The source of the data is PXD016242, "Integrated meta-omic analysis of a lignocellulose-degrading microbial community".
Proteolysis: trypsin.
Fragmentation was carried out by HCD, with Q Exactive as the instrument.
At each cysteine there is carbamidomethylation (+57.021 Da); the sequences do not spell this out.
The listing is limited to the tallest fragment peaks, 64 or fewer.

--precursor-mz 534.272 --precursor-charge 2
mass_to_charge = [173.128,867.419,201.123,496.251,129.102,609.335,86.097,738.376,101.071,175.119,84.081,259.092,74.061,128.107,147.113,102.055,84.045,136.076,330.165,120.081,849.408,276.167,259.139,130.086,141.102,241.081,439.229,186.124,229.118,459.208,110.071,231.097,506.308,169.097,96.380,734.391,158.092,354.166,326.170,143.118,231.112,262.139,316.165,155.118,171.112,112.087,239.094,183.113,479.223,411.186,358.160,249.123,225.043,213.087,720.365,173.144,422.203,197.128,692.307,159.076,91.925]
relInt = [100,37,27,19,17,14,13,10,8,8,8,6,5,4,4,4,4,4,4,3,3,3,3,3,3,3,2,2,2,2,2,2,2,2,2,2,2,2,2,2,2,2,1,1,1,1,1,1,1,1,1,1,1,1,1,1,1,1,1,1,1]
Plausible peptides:
1) TVEEIGYTR (almost certain)
Formula: C46H74N12O17 | Monoisotopic mass: 1066.5295 Da | Species: Tepidimicrobium xylanilyticum | Order not shown by the fragments: T1-V2
Explained peaks: 173.128 -> a2 | 867.419 -> y7 | 201.123 -> b2 | 496.251 -> y4 | 609.335 -> y5 | 86.097 -> imm(L/I) | 738.376 -> y6 | 175.119 -> y1 | 259.092 -> internal-EE | 74.061 -> a1 | 102.055 -> imm(E) | 84.045 -> imm(E-H2O) | 136.076 -> imm(Y) | 330.165 -> b3 | 849.408 -> y7-H2O | 276.167 -> y2 | 259.139 -> y2-NH3 | 241.081 -> internal-EE-H2O | 439.229 -> y3 | 229.118 -> internal-VE | 459.208 -> b4 | 231.097 -> internal-EE-CO | 158.092 -> y1-NH3 | 143.118 -> internal-IG-CO | 171.112 -> internal-IG | 112.087 -> imm(R-NH3) | 183.113 -> b2-H2O | 479.223 -> y4-NH3 | 358.160 -> internal-VEE | 720.365 -> y6-H2O | 422.203 -> y3-NH3